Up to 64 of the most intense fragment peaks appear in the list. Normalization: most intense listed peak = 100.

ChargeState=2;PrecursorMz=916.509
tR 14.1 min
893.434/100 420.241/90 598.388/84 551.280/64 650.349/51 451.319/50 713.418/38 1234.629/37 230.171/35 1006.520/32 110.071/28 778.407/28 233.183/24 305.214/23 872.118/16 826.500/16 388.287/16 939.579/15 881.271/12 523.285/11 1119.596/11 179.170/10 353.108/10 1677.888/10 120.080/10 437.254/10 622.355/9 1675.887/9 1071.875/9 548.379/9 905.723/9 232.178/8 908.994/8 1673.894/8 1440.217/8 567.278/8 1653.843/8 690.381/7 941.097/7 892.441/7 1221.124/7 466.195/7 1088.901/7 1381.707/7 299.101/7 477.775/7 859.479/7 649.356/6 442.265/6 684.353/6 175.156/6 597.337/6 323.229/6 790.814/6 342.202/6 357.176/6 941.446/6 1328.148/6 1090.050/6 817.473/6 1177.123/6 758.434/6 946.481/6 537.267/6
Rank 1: (+304.21)-DMVQDLLDFK(+304.21)
Match probability: 99%
Also possible: n/a
Modified residues: a TMTpro tag on the N-terminus and a TMTpro tag on K10 | Molecular formula: C70[13C]14H136N14[15N]4O24S | Source protein: Cullin-4A (CUL4A, Q13619) | Location: 360-369 | Order not shown by the fragments: none
Peak annotations:
* 120.080 = immonium F
* 305.214 = intact tag
* 342.202 = int(DLL)
* 357.176 = int(QDL)
* 420.241 = b1+
* 451.319 = y1+
* 523.285 = a2+
* 551.280 = b2+
* 598.388 = y2+
* 622.355 = a3+
* 650.349 = b3+
* 713.418 = y3+
* 778.407 = b4+
* 826.500 = y4+
* 893.434 = b5+
* 939.579 = y5+
* 1006.520 = b6+
* 1119.596 = b7+
* 1234.629 = b8+
* 1381.707 = b9+

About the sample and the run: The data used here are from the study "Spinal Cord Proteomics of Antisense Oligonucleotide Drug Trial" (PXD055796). This one is from Homo sapiens. The sample: run type: fraction series; material: spinal cord tissue; extract: high-pH reversed-phase peptide fraction; fraction: 86. Protein cleavage by trypsin. The spectra come from Orbitrap Astral, and fragmentation was by HCD.